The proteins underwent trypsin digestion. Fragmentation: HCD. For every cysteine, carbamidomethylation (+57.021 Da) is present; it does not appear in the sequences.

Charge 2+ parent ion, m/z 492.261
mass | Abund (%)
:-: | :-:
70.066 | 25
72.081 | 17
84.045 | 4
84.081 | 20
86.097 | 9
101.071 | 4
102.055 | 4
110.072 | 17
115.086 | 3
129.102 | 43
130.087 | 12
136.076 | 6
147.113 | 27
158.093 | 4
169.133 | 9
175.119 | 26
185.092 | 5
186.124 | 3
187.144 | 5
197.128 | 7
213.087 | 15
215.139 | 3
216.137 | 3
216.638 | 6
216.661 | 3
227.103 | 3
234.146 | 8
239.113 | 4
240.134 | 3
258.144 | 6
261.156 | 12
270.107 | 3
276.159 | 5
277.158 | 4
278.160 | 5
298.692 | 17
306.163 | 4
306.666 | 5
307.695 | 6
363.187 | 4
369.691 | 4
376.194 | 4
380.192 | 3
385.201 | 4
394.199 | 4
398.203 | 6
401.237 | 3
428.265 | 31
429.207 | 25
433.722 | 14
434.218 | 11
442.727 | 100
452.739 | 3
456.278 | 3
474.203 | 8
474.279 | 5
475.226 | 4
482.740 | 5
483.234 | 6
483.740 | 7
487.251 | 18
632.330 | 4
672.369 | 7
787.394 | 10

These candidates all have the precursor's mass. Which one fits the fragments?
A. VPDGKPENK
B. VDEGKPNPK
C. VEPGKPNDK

Answer A: VPDGKPENK.

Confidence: 99%
Matched peaks: 442.727 y8++ | 129.102 y1-H2O | 147.113 y1 | 70.066 imm(P) | 84.081 imm(K-NH3) | 487.251 y4 | 72.081 imm(V) | 213.087 int. PD | 433.722 y8-H2O++ | 261.156 y2 | 130.087 y1-NH3 | 434.218 y8-NH3++ | 787.394 y7 | 169.133 a2 | 672.369 y6 | 197.128 b2 | 398.203 int. PDGK | 185.092 int. PD-CO | 394.199 y7++ | 102.055 imm(E) | 84.045 imm(E-H2O) | 186.124 int. GK | 240.134 b5-H2O++ | 270.107 int. PDG | 227.103 int. PE